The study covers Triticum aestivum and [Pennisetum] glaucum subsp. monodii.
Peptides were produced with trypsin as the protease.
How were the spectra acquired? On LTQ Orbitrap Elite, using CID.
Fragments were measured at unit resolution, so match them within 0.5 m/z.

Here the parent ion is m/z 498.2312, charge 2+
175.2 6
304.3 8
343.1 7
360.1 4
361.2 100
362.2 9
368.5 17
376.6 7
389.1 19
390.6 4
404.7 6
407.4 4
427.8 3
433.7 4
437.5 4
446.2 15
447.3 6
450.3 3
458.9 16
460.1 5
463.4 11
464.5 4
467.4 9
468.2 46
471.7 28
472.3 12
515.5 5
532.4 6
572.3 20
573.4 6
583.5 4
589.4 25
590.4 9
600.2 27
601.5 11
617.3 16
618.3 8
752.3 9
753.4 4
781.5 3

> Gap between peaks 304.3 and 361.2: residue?
The residue matching the gap of 56.9 is glycine (G), residue mass 57.0.

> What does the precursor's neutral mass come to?
That works out to 994.448 Da: (m/z − 1.00728) × 2.

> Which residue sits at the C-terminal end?
That is arginine (R).

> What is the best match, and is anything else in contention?
* ENYGK(+43.01)GER (confidence 90%)

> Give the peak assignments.
y1 (175.2), y2 (304.3), y3 (361.2), y3 iso1 (362.2), b3-H2O (389.1), y7^2+ (433.7), b4-H2O (446.2), y4 (532.4), y5-NH3 (572.3), y5-NH3 iso1 (573.4), y5 (589.4), y5 iso1 (590.4), b5-H2O (617.3), y6 (752.3), y6 iso1 (753.4)

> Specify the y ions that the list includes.
y1, y2, y3, y4, y5, y6 and y7.

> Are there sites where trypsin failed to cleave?
None were missed.

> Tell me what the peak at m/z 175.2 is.
The peak at m/z 175.2 is y1: the last residue (R), charge 1+.

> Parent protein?
Plasma membrane ATPase (ha1, P83970, Triticum aestivum), residues 864 to 871 (other genes whose proteins hold it: 6).